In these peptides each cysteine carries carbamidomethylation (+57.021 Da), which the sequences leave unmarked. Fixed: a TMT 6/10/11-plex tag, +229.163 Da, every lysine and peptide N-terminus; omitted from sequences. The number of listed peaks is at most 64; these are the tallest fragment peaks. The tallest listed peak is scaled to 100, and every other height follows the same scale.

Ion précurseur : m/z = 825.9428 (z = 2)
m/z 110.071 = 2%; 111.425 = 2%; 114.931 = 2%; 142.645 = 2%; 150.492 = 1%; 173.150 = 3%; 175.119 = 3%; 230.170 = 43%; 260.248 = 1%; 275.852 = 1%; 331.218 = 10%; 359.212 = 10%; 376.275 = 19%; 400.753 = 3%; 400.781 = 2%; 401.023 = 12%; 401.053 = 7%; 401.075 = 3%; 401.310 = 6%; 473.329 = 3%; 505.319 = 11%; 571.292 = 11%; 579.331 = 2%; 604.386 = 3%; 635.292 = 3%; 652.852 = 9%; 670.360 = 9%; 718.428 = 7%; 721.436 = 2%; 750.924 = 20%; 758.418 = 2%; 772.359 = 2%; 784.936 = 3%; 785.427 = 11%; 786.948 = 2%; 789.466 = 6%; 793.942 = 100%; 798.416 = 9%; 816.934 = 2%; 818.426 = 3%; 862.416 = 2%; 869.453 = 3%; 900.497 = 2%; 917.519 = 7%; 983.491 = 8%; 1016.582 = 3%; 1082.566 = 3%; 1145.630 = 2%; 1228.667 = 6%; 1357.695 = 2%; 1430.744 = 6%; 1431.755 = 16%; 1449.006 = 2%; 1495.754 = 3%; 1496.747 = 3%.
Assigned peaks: y1 +K at 376.275; y2 +E at 505.319; y3 +V at 604.386; y4 +N at 718.428; y5 +A at 789.466; y6 +Q at 917.519; y8 +EV at 1145.630; b1 +E at 359.212; b3 +M(+15.99)E at 635.292; b5 +VQ at 862.416; y6-17 at 900.497; y9-64 at 1228.667; b3-64 at 571.292; b4-64 at 670.360; b5-64 at 798.416; b6-64 at 869.453; b7-64 at 983.491; b8-64 at 1082.566; a1 at 331.218; parent-64^2 at 793.942; parent-18^2 at 816.934; whole tag at 230.170
Best candidate: EM(+15.99)EVQANVEK (prob. 99%)
Chemical formula: C64[13C]8H121N15[15N]2O24S
Error: +0.6 ppm
Matched intensity: 66%
Bond coverage: 9 of 9
Protein match: Plexin-A1 (Plxna1, A0A8I6AGW9)
Species: Rattus norvegicus
Measured neutral mass: 1649.871 Da

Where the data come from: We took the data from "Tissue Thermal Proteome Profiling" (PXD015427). The sample under study is from Rattus norvegicus. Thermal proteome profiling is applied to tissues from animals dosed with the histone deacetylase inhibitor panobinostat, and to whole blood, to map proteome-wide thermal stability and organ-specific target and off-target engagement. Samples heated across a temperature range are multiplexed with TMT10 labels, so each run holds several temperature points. Enzyme used for proteolysis: trypsin. Acquired on Q Exactive with HCD.